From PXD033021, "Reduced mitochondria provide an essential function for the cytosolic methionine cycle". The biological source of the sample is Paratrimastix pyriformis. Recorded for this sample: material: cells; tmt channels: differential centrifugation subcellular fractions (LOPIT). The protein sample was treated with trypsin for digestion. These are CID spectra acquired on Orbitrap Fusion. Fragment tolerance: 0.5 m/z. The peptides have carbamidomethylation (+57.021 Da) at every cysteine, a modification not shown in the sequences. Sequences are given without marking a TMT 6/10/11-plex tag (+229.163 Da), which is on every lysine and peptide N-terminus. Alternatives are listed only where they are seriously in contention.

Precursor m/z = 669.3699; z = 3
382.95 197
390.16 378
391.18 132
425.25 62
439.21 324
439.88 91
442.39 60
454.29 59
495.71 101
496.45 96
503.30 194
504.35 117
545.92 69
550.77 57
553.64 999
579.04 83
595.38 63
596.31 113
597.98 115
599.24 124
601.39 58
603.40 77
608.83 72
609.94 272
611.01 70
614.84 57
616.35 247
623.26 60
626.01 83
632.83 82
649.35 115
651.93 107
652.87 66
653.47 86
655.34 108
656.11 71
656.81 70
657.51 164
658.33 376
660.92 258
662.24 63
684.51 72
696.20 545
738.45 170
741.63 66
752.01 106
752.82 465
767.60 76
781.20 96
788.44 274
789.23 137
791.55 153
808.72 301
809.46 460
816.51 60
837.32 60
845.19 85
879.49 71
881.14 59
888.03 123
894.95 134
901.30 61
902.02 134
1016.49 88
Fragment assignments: 382.95 -> b4^2; 390.16 -> y4; 391.18 -> y4 M+1; 439.21 -> b5^2; 454.29 -> b2; 495.71 -> b6^2; 503.30 -> y5; 553.64 -> b7^2; 601.39 -> b3; 609.94 -> b8^2; 616.35 -> y6; 655.34 -> y7-H2O; 658.33 -> b9-H2O^2; 696.20 -> b10^2; 752.82 -> b11^2; 788.44 -> y8; 808.72 -> b12^2; 888.03 -> b14^2; 1016.49 -> y10
ID: SHFYLLDIN(deam)GLLGTGR
Assignment confidence: 95%
Mods: deamidation on N9 | Calculated monoisotopic mass: 2005.0836 Da | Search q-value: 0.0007 | Protein match: Malic enzyme (PAPYR_8487, A0ABQ8UD51) | Species: Paratrimastix pyriformis | Observed mass: 2005.088 Da | Order not fixed by the main ion series: S1-H2, N9-G10, G13-T14, G15-R16